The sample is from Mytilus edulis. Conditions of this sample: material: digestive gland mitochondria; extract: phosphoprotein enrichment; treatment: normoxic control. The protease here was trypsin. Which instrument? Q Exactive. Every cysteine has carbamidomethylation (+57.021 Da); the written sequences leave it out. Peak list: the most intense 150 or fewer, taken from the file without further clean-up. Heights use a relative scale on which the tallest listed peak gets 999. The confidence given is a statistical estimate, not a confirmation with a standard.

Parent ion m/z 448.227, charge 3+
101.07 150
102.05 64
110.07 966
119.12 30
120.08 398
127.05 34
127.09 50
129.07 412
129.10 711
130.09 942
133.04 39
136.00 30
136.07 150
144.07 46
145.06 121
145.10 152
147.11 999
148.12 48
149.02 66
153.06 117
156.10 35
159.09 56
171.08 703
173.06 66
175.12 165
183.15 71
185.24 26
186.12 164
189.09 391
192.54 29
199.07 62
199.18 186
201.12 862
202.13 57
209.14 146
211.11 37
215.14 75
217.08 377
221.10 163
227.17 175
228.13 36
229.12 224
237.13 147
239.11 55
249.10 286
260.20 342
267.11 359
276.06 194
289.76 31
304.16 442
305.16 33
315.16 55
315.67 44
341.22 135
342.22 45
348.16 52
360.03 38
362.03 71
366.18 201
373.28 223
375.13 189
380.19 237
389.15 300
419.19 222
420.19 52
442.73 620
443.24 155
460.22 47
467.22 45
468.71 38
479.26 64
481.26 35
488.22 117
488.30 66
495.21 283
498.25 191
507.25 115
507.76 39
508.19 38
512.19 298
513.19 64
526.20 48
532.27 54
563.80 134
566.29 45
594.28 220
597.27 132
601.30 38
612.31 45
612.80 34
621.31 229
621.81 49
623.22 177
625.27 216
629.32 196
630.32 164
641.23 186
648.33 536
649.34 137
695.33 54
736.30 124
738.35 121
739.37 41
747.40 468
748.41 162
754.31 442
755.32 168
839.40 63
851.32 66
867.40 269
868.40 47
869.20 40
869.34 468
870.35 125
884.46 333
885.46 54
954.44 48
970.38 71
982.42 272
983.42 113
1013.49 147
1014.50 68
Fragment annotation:
- 147.11: y_1
- 260.20: y_2
- 373.28: y_3
- 488.30: y_4
- 648.33: y_5
- 747.40: y_6
- 884.46: y_7
- 442.73: y_7^2
- 1013.49: y_8
- 507.25: y_8^2
- 563.80: y_9^2
- 621.31: y_10^2
- 217.08: b_2
- 695.33: b_6
- 970.38: b_8
- 129.10: y_1-H2O
- 130.09: y_1-NH3
- 498.25: y_8-H2O^2
- 612.31: y_10-H2O^2
- 612.80: y_10-NH3^2
- 199.07: b_2-H2O
- 189.09: a_2
- 348.16: internal EHV-H2O
- 366.18: internal EHV
- 375.13: internal VCD
- 380.19: internal IEH
- 389.15: internal CDL
- 479.26: internal IEHV
- 488.22: internal VCDL
- 495.21: internal DIEH
- 512.19: internal HVCD
- 526.20: internal EHVC
- 102.05: imm(E)
- 110.07: imm(H)
- 133.04: imm(C(cam))
- 148.12: y_1 13C
- 443.24: y_7^2 13C
- 513.19: internal HVCD 13C
- 621.81: y_10^2 13C
- 649.34: y_5 13C
- 748.41: y_6 13C
- 885.46: y_7 13C
- 1014.50: y_8 13C
ID: TDIEHVCDLIK
Match probability: 0.99
Molecular formula: C57H95N15O20S; Calculated mass: 1341.6599 Da; Share of listed intensity explained: 49%; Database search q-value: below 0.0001; Protein: TRPM2 (MEDL_43346, A0A8S3TJJ3); Protein positions: 284-294; Species: Mytilus edulis